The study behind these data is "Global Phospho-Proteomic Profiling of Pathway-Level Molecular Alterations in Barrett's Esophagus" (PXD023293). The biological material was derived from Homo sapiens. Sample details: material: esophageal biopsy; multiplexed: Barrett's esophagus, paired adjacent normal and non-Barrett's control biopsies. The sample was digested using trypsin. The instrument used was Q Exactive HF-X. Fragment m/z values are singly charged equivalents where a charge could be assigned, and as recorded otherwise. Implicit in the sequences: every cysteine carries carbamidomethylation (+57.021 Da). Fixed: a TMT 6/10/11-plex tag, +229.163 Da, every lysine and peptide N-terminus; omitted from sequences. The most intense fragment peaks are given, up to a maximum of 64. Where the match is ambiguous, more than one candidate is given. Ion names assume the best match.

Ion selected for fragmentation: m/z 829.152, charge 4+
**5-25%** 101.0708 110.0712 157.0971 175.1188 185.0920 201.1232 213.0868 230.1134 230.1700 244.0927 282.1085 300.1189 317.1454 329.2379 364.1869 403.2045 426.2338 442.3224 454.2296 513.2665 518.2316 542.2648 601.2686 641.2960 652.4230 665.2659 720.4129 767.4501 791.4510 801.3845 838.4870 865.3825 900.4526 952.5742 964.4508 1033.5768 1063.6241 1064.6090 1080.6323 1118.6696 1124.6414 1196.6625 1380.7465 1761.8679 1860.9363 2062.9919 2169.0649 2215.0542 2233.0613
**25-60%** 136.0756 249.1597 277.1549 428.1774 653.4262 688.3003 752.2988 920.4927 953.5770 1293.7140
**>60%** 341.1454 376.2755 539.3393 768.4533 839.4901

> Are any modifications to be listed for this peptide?
Yes (oxidation on M10 and oxidation on M23).

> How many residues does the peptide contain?
27 amino acid residues.

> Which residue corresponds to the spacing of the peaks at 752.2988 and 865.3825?
Peak-to-peak difference 113.0837; matches leucine or isoleucine (L/I), residue mass 113.0841.

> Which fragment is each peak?
175.1188 [y1 +R]; 403.2045 [y3 +NN]; 518.2316 [y4 +D]; 665.2659 [y5 +M(ox)]; 752.2988 [y6 +S]; 865.3825 [y7 +L]; 964.4508 [y8 +V]; 329.2379 [b1 +V]; 442.3224 [b2 +L]; 720.4129 [b4 +YD]; 791.4510 [b5 +A]; 920.4927 [b6 +E]; 1033.5768 [b7 +L]; 1761.8679 [b13]; 1860.9363 [b14 +V]; 2062.9919 [b16 +SD]; 601.2686 [y5-CH4SO]; 688.3003 [y6-CH4SO]; 801.3845 [y7-CH4SO]; 900.4526 [y8-CH4SO]; 2233.0613 [b18-H2O]; 101.0708 [imm Q]; 110.0712 [imm H]; 136.0756 [imm Y]; 230.1700 [intact tag]

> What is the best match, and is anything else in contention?
VLYDAELSQM(ox)QTHVSDTSVVLSM(ox)DNNR
Estimated confidence: 98%

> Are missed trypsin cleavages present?
No missed sites.

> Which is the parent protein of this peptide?
Keratin, type II cytoskeletal 4 (KRT4, P19013), residues 274 to 300.

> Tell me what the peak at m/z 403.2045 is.
The signal at m/z 403.2045 is annotated y3: the last 3 residues (NNR), charge 1+.